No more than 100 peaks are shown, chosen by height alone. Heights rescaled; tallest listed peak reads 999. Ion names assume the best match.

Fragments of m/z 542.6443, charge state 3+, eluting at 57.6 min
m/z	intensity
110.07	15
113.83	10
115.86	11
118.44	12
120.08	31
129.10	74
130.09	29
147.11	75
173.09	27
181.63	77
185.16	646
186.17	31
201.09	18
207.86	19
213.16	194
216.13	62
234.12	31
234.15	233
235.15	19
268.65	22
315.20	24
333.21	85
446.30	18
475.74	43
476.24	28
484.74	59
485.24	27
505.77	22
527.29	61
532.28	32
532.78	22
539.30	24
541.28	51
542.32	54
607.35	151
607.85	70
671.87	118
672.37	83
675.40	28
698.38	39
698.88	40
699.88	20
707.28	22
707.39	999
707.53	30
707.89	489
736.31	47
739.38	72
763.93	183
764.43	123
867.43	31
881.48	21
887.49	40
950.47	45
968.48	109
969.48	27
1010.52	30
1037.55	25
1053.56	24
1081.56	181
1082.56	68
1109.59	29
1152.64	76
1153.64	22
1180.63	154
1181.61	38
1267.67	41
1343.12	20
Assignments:
y1+: 147.11
y2+: 234.15
y3+: 333.21
y4+: 446.30
y6+: 675.40
y8+: 887.49
y11++: 607.35
y12++: 671.87
y13++: 707.39
y14++: 763.93
b2+: 213.16
b11+: 1180.63
y1-H2O+: 129.10
y1-NH3+: 130.09
y2-H2O+: 216.13
y3-H2O+: 315.20
y13-H2O++: 698.38
y13-NH3++: 698.88
a2+: 185.16
a11+: 1152.64
a2+ M+1: 186.17
y2+ M+1: 235.15
y11++ M+1: 607.85
y12++ M+1: 672.37
y13++ M+1: 707.89
y14++ M+1: 764.43
a11+ M+1: 1153.64
Candidate peptides:
1. VIAEGLRPDQTLVSK, probability 99%
Mods: none
Elemental formula: C71H124N20O23
Calculated monoisotopic mass: 1624.9148 Da
Share of listed intensity explained: 72%

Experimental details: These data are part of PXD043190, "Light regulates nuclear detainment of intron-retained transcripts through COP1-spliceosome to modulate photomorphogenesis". Sample origin: Arabidopsis thaliana. Experimental condition: genotype: DCS3 overexpression (HA tag); treatment: immunoprecipitation bait DCS3 (HA tag). Digestion of the proteins employed trypsin. MS/MS on Orbitrap Fusion, fragmentation by HCD.